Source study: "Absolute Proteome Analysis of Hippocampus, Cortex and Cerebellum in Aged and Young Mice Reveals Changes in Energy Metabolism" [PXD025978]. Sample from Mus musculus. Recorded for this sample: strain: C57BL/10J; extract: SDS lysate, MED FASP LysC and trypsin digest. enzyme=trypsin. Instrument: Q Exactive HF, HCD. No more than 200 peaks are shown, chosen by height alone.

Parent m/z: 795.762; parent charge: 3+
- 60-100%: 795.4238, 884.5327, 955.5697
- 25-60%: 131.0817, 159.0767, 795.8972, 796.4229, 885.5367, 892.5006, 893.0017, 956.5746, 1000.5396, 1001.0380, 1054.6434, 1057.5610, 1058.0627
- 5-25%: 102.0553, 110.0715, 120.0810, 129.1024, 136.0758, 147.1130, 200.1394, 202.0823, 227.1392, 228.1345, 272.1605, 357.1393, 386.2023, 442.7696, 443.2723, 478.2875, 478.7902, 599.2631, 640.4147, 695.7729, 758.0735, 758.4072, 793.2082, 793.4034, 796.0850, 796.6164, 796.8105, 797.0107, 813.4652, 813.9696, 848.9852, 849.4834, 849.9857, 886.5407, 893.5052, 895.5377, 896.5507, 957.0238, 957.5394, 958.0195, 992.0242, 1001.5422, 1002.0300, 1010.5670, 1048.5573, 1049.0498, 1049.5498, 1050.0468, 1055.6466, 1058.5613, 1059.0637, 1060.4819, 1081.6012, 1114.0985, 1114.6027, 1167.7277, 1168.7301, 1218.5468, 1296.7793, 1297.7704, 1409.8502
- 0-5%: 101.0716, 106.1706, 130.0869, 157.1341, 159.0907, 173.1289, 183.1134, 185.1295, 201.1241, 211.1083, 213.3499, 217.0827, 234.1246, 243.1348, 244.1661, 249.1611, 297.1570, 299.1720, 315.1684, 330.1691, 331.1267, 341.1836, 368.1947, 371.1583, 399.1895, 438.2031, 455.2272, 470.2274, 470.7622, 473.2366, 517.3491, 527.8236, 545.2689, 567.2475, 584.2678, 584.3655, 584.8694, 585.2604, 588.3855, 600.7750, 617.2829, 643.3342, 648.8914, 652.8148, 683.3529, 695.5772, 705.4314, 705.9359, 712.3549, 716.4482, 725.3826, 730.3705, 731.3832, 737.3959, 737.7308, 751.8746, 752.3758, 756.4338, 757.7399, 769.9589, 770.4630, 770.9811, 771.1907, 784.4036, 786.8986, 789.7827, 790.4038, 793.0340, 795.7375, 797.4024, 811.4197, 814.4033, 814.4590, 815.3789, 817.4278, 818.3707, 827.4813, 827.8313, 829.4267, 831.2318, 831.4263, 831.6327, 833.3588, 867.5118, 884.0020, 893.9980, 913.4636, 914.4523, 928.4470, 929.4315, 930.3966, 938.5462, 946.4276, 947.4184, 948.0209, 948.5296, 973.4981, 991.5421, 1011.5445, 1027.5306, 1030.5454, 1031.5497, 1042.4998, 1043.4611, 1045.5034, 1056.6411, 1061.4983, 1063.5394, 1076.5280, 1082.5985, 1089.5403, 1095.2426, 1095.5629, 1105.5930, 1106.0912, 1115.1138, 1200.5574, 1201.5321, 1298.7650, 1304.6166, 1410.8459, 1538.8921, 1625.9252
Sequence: SALNSESASELELVAPAQARLTK
Estimated probability: 99%
Mods: none
Chemical formula: C101H173N29O37
Intensity explained: 64%
Bonds covered: 18 of 22
Protein: PEX5-related protein (Pex5l, Q8C437)
Species: Mus musculus
Neutral mass: 2384.264 Da
Order not fixed by the main ion series: S1-A2, P16-A17, R20-T22
Identified fragments: y1 (147.1130), y4 (517.3491), y5 (588.3855), y6 (716.4482), y8 (884.5327), y8^2 (442.7696), y9 (955.5697), y9^2 (478.2875), y10 (1054.6434), y10^2 (527.8236), y11 (1167.7277), y11^2 (584.3655), y12 (1296.7793), y12^2 (648.8914), y13 (1409.8502), y13^2 (705.4314), y14 (1538.8921), y14^2 (769.9589), y15 (1625.9252), y15^2 (813.4652), y16^2 (848.9852), y17^2 (892.5006), y18^2 (957.0238), y19^2 (1000.5396), y20^2 (1057.5610), y21^2 (1114.0985), b2 (159.0767), b3 (272.1605), b4 (386.2023), b5 (473.2366), b12 (1218.5468), y1-18 (129.1024), y1-17 (130.0869), y7-17 (770.4630), y8-17 (867.5118), y9-17 (938.5462), y18-18^2 (948.0209), y19-18^2 (991.5421), y19-17^2 (992.0242), y20-18^2 (1048.5573), y20-17^2 (1049.0498), y21-17^2 (1105.5930), b4-18 (368.1947), b5-18 (455.2272), b6-18 (584.2678), b12-17 (1201.5321), a2 (131.0817), a3 (244.1661), AL-28 internal (157.1341), AL internal (185.1295), LN-28 internal (200.1394), NS internal (202.0823), SE internal (217.0827), LN internal (228.1345), EL internal (243.1348), PAQ internal (297.1570), ALN internal (299.1720), LNS internal (315.1684), SEL internal (330.1691), NSE internal (331.1267), imm. Q (101.0716), imm. E (102.0553), y8^2 M+1 (443.2723), y9^2 M+1 (478.7902), y11^2 M+1 (584.8694), y13^2 M+1 (705.9359), y15^2 M+1 (813.9696), y16^2 M+1 (849.4834), y16^2 M+2 (849.9857), y8 M+1 (885.5367), y8 M+2 (886.5407), y17^2 M+1 (893.0017), y17^2 M+2 (893.5052), y18-18^2 M+1 (948.5296), y9 M+1 (956.5746), y19^2 M+1 (1001.0380), y19^2 M+2 (1001.5422), y20-17^2 M+1 (1049.5498), y20-17^2 M+2 (1050.0468), y10 M+1 (1055.6466), y10 M+2 (1056.6411), y20^2 M+1 (1058.0627), y20^2 M+2 (1058.5613), y20^2 M+3 (1059.0637), y21-17^2 M+1 (1106.0912), y21^2 M+1 (1114.6027), y21^2 M+2 (1115.1138), y11 M+1 (1168.7301), y13 M+1 (1410.8459)